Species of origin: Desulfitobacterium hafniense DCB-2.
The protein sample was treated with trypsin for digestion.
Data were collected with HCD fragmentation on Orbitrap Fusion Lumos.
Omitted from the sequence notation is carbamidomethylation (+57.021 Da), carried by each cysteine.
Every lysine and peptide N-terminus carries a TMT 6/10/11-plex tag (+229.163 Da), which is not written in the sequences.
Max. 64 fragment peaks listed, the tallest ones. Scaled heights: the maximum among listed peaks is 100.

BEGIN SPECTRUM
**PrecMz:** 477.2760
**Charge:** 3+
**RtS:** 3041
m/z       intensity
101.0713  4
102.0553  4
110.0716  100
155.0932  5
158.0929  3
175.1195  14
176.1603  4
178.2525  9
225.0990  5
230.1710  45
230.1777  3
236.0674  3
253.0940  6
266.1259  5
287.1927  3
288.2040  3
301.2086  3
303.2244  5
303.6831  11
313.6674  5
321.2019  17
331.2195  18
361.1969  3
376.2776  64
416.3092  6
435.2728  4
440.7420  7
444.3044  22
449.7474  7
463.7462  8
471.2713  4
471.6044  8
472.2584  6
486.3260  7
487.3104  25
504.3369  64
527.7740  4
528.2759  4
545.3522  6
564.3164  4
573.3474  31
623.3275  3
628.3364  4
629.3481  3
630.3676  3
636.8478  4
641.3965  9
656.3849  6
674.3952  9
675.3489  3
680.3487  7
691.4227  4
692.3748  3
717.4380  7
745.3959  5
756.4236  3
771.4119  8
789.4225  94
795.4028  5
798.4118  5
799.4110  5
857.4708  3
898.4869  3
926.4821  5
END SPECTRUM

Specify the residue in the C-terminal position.
That is lysine (K).

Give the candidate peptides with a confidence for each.
TIETDHQK (99%)

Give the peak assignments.
376.2776 (y1); 504.3369 (y2); 641.3965 (y3); 321.2019 (y3(2+)); 756.4236 (y4); 857.4708 (y5); 331.2195 (b1); 444.3044 (b2); 573.3474 (b3); 674.3952 (b4); 789.4225 (b5); 926.4821 (b6); 463.7462 (b6(2+)); 527.7740 (b7(2+)); 486.3260 (y2-H2O); 487.3104 (y2-NH3); 656.3849 (b4-H2O); 771.4119 (b5-H2O); 303.2244 (a1); 416.3092 (a2); 545.3522 (a3); 898.4869 (a6); 471.2713 (p-H2O(3+)); 471.6044 (p-NH3(3+)); 225.0990 (internal DH-CO); 253.0940 (internal DH); 266.1259 (internal HQ); 101.0713 (imm. Q); 102.0553 (imm. E); 110.0716 (imm. H); 230.1710 (cleaved tag); 528.2759 (b7(2+) isotope)

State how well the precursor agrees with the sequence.
Using the theoretical m/z of 477.2732, one obtains an error of +5.8 ppm.

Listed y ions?
y1, y2, y3, y4 and y5.

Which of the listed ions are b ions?
b1, b2, b3, b4, b5, b6 and b7.

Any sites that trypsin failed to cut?
The peptide contains none.